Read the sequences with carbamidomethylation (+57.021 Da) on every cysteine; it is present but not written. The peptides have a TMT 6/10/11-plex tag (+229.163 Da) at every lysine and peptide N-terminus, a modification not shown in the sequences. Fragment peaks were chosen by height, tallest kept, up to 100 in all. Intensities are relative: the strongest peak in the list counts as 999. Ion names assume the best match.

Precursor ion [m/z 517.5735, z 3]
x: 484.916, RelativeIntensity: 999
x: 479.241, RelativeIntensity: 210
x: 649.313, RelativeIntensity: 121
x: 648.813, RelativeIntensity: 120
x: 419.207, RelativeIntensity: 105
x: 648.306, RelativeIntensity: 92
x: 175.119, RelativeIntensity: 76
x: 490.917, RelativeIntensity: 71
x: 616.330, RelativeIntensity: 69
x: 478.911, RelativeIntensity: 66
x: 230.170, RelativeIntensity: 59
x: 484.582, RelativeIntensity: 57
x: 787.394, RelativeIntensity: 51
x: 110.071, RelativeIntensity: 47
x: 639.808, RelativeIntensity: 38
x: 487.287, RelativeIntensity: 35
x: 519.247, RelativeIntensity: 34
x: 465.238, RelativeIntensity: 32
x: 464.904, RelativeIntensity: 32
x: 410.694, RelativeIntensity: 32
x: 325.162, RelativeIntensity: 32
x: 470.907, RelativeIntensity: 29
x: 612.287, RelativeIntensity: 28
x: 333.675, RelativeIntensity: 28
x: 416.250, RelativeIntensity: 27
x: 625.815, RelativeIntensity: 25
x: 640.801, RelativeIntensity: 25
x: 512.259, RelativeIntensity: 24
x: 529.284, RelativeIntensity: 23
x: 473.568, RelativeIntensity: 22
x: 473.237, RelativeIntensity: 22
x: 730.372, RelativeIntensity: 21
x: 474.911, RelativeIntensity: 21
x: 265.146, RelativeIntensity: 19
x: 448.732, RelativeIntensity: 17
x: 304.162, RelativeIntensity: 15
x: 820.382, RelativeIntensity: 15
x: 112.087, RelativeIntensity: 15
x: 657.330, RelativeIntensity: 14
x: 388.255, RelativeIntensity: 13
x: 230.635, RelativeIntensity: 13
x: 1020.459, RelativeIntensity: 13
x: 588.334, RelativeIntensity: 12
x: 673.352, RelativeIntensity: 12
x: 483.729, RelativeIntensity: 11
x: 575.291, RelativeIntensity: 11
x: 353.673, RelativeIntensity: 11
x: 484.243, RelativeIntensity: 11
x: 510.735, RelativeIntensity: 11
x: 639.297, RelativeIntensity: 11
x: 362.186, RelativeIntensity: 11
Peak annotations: 175.119 is y1 +R, 304.162 is y2 +E, 230.635 is y3 2+ +R, 416.250 is b1 +W, 487.287 is b2 +A, 616.330 is b3 +E, 673.352 is b4 +G, 730.372 is b5 +G, 787.394 is b6 +G, 529.284 is y4-H3PO4, 265.146 is y4-H3PO4 2+, 333.675 is y5-H3PO4 2+, 362.186 is y6-H3PO4 2+, 419.207 is y8-H3PO4 2+, 483.729 is y9-H3PO4 2+, 519.247 is y10-H3PO4 2+, 575.291 is b9-H3PO4 2+, 639.808 is b10-H3PO4 2+, 388.255 is a1, 588.334 is a3, 484.916 is prec-H3PO4 3+, 110.071 is Imm-H, 112.087 is Imm-R-NH3, 230.170 is whole tag
Putative peptide: WAEGGGHS[Phospho]RER
Probability: 99%
Formula: C59[13C]4H97N21[15N]O22P; Theoretical neutral mass: 1549.6990 Da; Error: -0.2 ppm; Bond coverage: 9 of 10; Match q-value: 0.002; Protein match: Secretogranin-1 (CHGB, P05060); Taxon: Homo sapiens; Precursor neutral mass: 1549.699 Da; Order not shown by the fragments: H7-S8

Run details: The biological material was derived from Homo sapiens. Experimental condition: material: pituitary tumour tissue; clinical group: non-functioning pituitary tumour; extract: TiO2 phosphopeptide enrichment; tmt channels: non-invasive/non-recurrent (126), invasive (127, 129), recurrent (130); fraction: bRPLC fraction 11. Proteins were digested with trypsin. Data were collected with HCD fragmentation on LTQ Orbitrap.